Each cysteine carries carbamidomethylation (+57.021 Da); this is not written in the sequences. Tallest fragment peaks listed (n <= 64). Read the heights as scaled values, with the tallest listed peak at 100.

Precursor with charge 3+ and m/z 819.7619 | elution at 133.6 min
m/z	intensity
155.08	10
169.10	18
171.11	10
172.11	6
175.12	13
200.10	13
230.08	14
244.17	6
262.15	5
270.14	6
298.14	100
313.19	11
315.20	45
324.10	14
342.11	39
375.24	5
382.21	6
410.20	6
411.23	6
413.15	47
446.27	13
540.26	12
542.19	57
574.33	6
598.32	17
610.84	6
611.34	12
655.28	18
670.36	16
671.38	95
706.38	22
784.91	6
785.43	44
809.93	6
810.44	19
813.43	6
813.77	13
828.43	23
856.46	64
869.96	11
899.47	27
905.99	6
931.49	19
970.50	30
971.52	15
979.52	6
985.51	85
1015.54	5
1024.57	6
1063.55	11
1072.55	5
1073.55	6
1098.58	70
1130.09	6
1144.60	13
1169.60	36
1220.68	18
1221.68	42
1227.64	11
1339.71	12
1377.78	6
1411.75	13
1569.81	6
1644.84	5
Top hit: GIFSNEAGLGTAGIAQAAGTTHSAVR
Estimated confidence: 90%
Runners-up: nothing close
Mods: none | Explained intensity: 24% | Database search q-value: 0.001 | Organism: Pseudomonas aeruginosa | Residues whose order the peaks leave open: G1-I2, F3-A7, G8-L9, G10-A12, G13-I14, G19-T20, T21-V25
Labelled peaks: y11 at 1098.58, y12 at 1169.60, y10 at 970.50, y9 at 899.47, y8 at 828.43, y8-H2O at 810.44, y6 at 670.36, int(AAG) at 200.10, y1 at 175.12, p-H2O(3+) at 813.77, y14 at 1339.71, int(IAQ) at 313.19, y19(2+) at 869.96, b2 at 171.11, y17(2+) at 784.91

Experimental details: Source species: Pseudomonas aeruginosa PAO1. Digested with trypsin. MS instrument: Q Exactive.